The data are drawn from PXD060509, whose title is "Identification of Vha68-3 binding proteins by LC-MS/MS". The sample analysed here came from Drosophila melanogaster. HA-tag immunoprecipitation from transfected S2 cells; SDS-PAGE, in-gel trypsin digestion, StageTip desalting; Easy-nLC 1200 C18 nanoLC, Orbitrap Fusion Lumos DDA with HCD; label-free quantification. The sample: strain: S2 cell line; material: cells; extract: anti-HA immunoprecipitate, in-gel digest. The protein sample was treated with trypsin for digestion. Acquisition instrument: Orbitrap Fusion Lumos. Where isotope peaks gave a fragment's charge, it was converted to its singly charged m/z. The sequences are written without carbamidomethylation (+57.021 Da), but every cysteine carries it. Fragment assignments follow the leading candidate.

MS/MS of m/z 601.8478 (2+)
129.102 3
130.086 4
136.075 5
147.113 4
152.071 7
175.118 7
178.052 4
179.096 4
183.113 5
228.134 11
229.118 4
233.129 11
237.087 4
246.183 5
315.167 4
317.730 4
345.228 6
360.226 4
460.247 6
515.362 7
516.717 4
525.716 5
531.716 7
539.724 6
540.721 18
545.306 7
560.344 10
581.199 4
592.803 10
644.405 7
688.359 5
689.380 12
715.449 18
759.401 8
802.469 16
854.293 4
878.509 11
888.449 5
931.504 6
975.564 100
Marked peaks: 175.118 (y1), 515.362 (y4), 644.405 (y5), 715.449 (y6), 878.509 (y7), 975.564 (y8), 545.306 (y9(2+)), 228.134 (b2), 229.118 (int. EV), 136.075 (imm. Y)
Sequence: LNPYAEVLKR (99%)
Modified residues: none
Formula: C55H91N15O15
Explained intensity: 48%
Bond coverage: 7 of 9
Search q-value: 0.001
Protein: Large ribosomal subunit protein uL4 (RpL4, P09180)
Protein positions: 331-340
Species: Drosophila melanogaster
Neutral mass: 1201.681 Da
Stretches of unproven order: V7-K9